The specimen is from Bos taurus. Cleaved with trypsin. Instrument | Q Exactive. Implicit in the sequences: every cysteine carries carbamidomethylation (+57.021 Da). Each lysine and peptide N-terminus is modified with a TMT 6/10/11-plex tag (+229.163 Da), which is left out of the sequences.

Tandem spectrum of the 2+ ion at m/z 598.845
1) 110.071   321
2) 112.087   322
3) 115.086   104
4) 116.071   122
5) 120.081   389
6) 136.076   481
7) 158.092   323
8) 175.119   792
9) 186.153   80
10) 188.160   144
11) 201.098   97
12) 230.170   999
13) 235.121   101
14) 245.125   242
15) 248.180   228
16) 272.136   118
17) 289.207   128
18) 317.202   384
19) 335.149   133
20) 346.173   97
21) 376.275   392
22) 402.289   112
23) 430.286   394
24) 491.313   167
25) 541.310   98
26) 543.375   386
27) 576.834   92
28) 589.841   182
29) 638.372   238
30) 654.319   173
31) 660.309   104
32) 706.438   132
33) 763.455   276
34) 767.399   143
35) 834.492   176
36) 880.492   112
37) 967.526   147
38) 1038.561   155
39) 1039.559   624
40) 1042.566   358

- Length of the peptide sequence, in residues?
  Length: 9 residues.

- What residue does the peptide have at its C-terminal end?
  Arginine, R.

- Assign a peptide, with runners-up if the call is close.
  SLIYGATSR
Probability: 0.99
Competing matches: none close

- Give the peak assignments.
  230.170  whole tag
175.119  y1
136.076  imm(Y)
430.286  b2
543.375  b3
317.202  b1
158.092  y1-NH3
112.087  imm(R-NH3)
763.455  b5
245.125  y2-NH3
589.841  precursor-H2O++
834.492  b6
654.319  y6
767.399  y7
706.438  b4
289.207  a1
880.492  y8
402.289  a2
346.173  y3-NH3

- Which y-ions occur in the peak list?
  y1, y6, y7 and y8.

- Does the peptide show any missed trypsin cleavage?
  No, none.

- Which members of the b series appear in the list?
  b1, b2, b3, b4, b5 and b6.